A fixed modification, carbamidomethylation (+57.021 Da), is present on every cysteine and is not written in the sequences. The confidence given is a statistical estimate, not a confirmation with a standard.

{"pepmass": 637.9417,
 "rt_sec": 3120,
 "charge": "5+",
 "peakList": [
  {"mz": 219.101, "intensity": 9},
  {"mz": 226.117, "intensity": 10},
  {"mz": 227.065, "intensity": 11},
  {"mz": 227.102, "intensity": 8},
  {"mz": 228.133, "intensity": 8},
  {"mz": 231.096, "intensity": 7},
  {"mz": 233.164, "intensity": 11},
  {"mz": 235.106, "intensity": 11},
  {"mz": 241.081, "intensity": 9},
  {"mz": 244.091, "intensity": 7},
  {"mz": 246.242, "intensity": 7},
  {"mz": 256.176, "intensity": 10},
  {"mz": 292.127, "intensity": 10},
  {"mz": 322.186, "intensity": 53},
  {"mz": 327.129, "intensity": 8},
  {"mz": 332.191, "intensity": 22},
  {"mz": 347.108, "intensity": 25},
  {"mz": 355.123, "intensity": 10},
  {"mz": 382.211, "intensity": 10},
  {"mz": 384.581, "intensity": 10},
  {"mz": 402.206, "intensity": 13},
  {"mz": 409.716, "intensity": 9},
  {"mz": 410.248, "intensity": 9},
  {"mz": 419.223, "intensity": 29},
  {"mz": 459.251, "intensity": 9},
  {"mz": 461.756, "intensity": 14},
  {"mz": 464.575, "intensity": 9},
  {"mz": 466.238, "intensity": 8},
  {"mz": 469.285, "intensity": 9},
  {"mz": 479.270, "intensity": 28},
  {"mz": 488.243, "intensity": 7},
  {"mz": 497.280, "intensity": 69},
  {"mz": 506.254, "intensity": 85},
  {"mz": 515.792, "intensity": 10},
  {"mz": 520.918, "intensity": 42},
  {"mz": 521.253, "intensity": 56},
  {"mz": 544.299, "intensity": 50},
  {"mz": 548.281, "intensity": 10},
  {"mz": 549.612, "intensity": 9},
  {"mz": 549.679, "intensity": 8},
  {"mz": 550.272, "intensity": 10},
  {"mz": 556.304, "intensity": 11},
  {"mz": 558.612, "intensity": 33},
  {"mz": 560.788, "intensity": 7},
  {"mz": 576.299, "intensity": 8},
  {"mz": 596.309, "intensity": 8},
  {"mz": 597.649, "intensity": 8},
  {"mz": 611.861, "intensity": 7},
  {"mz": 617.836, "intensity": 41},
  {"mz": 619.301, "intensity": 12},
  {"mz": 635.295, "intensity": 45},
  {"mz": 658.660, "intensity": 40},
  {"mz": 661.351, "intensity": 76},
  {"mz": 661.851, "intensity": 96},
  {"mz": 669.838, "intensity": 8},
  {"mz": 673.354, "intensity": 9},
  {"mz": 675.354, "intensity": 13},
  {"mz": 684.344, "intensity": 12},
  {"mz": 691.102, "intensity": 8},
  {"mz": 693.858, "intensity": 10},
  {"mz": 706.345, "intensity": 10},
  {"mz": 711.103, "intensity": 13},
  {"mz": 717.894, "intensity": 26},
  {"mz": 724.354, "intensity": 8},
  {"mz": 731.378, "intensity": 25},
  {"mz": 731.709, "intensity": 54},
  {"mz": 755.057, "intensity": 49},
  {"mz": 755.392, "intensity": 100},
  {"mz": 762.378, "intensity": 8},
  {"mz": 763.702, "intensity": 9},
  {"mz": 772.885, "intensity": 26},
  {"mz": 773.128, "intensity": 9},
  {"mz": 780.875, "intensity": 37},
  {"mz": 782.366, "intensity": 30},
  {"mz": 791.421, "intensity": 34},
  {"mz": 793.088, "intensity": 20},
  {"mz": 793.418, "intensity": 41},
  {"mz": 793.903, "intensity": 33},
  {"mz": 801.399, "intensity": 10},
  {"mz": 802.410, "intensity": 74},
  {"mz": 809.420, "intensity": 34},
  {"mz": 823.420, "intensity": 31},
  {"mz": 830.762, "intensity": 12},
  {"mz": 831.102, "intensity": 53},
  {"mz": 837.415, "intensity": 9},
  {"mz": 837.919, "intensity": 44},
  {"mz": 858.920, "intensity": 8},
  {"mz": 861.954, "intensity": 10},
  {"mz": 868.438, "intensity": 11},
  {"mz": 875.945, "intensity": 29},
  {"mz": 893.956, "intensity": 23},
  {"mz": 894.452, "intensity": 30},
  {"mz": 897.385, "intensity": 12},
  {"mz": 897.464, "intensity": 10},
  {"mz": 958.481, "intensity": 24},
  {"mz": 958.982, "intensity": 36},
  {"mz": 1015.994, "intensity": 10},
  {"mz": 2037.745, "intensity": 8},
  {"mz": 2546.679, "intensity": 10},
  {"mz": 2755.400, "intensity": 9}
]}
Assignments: {"y_20(3+) M+1": 755.392, "y_12(2+) M+1": 661.851, "y_12(2+)": 661.351, "b_15(2+)": 802.410, "b_5": 497.280, "y_19(3+) M+1": 731.709, "y_22(3+) M+1": 831.102, "y_2": 322.186, "y_10(2+)": 544.299, "y_20(3+)": 755.057, "y_11(2+)": 617.836, "b_15-H2O(2+)": 793.418, "b_8": 809.420, "y_14(2+)": 791.421, "b_15-NH3(2+)": 793.903, "b_16(2+)": 875.945, "b_5-H2O": 479.270, "y_13(2+)": 717.894, "y_19(3+)": 731.378, "b_9(2+)": 461.756, "y_22(3+)": 830.762, "b_2": 256.176, "y_16(2+)": 897.464, "int. SFG": 292.127, "y_7-NH3": 801.399, "y_3(2+)": 226.117, "y_4": 548.281, "y_9(2+)": 515.792, "y_8(2+)": 459.251, "a_5": 469.285, "b_4": 410.248, "y_7(2+)": 409.716}
Putative peptide: RVPGSPTNLANRQPDFISFGLVGGRPEFR at M+1 [90%]
PTMs: none; Share of listed intensity explained: 49%; Bonds covered: 19 of 28; Taxon: Homo sapiens; Observed mass: 3184.672 Da (M+1 peak); Residues the ladder does not order: R1-V2, P3-G4, P6-T7, N11-Q13, P14-D15, G23-R25, F28-R29

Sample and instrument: The specimen is from Homo sapiens. The study asks how the phosphatase POPX2 influences later stages of cancer metastasis, possibly through angiogenesis. The secretome of POPX2-knockdown and control MDA-MB-231 breast cancer cells was compared by SILAC quantitative proteomics, with three sample sets each split into fractions. Sample conditions: strain: MDA-MB-231; material: conditioned medium (secretome); method: SILAC, Q Exactive. Peptides were generated by digestion with trypsin. Tandem mass spectra were obtained by HCD.